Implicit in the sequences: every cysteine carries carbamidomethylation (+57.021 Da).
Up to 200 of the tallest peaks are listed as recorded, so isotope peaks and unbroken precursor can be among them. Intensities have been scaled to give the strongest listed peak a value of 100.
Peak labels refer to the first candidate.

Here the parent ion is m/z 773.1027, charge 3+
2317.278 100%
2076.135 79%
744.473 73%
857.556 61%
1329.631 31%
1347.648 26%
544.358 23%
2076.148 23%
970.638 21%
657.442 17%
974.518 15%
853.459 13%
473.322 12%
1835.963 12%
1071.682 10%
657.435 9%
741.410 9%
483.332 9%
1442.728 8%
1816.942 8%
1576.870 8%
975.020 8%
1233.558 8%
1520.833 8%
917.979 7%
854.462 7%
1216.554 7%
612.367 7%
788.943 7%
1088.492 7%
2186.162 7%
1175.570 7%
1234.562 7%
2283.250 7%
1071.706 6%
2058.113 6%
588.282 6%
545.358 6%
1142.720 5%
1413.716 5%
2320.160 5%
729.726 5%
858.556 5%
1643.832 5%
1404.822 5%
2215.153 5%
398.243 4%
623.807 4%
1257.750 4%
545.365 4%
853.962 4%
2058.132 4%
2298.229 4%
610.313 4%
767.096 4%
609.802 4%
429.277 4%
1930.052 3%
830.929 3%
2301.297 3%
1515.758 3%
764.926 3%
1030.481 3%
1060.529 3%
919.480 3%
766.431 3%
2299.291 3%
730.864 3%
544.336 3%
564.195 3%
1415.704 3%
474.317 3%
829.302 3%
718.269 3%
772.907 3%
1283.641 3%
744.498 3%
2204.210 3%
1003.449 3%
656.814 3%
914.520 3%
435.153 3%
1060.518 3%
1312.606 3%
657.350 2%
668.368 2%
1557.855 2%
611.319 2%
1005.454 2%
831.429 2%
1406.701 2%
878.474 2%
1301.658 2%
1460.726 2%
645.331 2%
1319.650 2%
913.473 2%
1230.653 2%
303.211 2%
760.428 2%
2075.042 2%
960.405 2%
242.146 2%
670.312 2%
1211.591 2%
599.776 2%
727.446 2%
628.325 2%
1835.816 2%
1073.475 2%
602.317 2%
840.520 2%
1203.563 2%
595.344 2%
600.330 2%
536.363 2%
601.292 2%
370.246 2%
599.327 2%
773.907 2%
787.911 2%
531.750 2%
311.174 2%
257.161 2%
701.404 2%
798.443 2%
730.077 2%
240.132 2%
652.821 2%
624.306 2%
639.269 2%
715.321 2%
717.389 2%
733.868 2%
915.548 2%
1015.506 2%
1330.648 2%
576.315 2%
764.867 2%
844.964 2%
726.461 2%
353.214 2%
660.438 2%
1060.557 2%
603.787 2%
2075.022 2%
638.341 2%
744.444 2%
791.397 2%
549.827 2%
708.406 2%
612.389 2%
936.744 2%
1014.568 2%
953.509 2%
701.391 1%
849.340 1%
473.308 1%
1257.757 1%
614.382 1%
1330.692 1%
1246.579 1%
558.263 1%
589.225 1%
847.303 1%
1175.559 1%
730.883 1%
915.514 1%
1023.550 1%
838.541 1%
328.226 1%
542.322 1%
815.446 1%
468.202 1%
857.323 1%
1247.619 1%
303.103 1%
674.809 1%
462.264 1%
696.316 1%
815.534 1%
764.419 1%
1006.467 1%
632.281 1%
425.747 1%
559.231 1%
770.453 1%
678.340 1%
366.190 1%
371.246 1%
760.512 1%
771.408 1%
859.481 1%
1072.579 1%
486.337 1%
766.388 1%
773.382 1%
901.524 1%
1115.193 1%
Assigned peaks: {"303.21": "y2", "473.32": "y4", "544.36": "y5", "657.44": "y6", "744.47": "y7", "857.56": "y8", "429.28": "y8 2+", "970.64": "y9", "1071.68": "y10", "1142.72": "y11", "1257.75": "y12", "1404.82": "y13", "760.43": "y14 2+", "1576.87": "y15", "788.94": "y15 2+", "853.46": "y16 2+", "917.98": "y17 2+", "974.52": "y18 2+", "2076.14": "y19", "2204.21": "y20", "242.15": "b2", "370.25": "b3", "483.33": "b4", "612.37": "b5", "741.41": "b6", "798.44": "b7", "913.47": "b8", "1060.53": "b9", "1175.57": "b10", "588.28": "b10 2+", "1246.58": "b11", "623.81": "b11 2+", "1347.65": "b12", "1460.73": "b13", "730.86": "b13 2+", "830.93": "b15 2+", "726.46": "y7-H2O", "727.45": "y7-NH3", "840.52": "y8-NH3", "1816.94": "y17-H2O", "1930.05": "y18-H2O", "2058.13": "y19-H2O", "2186.16": "y20-H2O", "353.21": "b3-NH3", "595.34": "b5-NH3", "1329.63": "b12-H2O", "1442.73": "b13-H2O", "1643.83": "b15-NH3", "878.47": "b16-H2O 2+", "1319.65": "a12", "767.10": "prec-H2O 3+", "2317.28": "prec", "257.16": "int QK", "435.15": "int GDFD", "545.36": "y5 13C", "545.37": "y5 13C", "624.31": "b11 2+ 13C", "831.43": "b15 2+ 13C", "853.96": "y16 2+ 13C", "854.46": "y16 2+ 13C2", "858.56": "y8 13C", "975.02": "y18 2+ 13C"}
Putative peptide: LQKLEEGDFDATILSLAGIKR (very strong)
Calculated mass: 2316.2689 Da
Mass error: +7.5 ppm
Bonds covered: 18 of 20
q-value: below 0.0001
Stretches of unproven order: G18-I19, K20-R21

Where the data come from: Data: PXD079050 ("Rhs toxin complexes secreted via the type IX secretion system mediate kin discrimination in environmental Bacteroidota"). Biological source: Chryseobacterium nematophagum. Sample details: material: culture supernatant (secreted proteins); time: overnight culture; extract: TCA precipitation. Protease used: trypsin. Acquisition instrument: timsTOF HT.